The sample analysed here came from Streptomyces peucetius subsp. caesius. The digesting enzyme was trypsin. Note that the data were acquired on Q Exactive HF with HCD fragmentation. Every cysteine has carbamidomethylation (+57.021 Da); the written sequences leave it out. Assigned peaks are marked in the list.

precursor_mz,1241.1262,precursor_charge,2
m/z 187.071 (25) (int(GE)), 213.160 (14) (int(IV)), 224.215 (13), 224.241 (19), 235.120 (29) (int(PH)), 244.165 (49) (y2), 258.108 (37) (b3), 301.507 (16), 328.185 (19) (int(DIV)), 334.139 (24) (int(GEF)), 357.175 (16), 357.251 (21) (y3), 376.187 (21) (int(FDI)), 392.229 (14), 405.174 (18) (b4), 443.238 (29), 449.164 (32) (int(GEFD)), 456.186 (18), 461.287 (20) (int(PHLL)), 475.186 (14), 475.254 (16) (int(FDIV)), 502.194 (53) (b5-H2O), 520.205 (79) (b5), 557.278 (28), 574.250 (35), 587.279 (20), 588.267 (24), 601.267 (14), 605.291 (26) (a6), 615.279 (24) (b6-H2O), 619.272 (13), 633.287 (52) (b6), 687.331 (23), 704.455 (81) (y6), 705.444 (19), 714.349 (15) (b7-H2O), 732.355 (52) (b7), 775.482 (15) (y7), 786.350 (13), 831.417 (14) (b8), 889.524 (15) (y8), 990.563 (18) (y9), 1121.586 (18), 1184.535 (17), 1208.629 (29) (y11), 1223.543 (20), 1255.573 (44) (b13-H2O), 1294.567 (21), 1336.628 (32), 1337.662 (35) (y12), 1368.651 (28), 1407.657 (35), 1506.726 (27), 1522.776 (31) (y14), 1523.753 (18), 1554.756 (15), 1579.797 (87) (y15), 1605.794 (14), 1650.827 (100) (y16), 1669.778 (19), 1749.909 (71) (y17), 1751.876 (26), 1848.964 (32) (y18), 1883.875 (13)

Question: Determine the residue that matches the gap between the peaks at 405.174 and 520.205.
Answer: The gap comes to 115.031. The residue that fits is aspartate (D), residue mass 115.027.

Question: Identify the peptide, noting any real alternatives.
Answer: AGEFDIVVAGGQESMTNAPHLLPK 0.99

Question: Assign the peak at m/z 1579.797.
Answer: That's y15 at m/z 1579.797, in other words the last 15 residues (GGQESMTNAPHLLPK), charge 1+.

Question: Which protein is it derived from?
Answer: Probable acetyl-CoA acetyltransferase (OGH68_25190, A0ABY6IBR1), residues 109 to 132.